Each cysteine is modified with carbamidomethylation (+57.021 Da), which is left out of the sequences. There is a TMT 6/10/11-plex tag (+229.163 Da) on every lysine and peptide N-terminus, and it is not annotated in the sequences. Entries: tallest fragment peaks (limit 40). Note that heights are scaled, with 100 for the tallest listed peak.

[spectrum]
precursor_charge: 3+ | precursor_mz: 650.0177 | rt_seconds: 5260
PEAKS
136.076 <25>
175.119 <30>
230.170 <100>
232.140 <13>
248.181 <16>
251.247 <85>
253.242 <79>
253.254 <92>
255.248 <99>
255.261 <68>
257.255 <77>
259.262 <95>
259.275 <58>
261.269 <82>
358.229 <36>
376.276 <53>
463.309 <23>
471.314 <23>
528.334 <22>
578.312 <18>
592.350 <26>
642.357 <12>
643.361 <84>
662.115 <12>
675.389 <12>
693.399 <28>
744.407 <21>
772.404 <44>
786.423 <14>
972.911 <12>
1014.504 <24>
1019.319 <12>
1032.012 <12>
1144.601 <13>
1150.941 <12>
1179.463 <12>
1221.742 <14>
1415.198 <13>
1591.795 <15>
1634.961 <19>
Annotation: 230.170 = tag ion, 643.361 = b4, 376.276 = y1, 772.404 = b5, 358.229 = b1, 693.399 = y4, 592.350 = y3, 1014.504 = b7, 471.314 = b2, 463.309 = y2, 528.334 = b3, 744.407 = a5, 675.389 = y4-H2O
Sequence: QLGDEQNLQTESK
Confidence: 99%
Formula: C76[13C]8H140N20[15N]2O30
Theoretical neutral mass: 1947.0315 Da
Bond coverage: 10 of 12
From protein: Lysosomal dipeptide transporter MFSD1 (MGAL_10B081149, A0A8B6FT77)
Residues: 194-206
Species: Mytilus galloprovincialis
Precursor neutral mass: 1947.031 Da

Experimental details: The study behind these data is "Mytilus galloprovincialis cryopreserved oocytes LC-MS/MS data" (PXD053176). Species: Mytilus galloprovincialis. Sample conditions: material: oocytes; multiplexed conditions: seawater control, DMSO 1.5 M, ethylene glycol 1.5 M, each cryoprotectant with flash freezing or monitored slow freezing; fraction: 2. Proteolysis: trypsin. Instrument: LTQ Orbitrap Elite.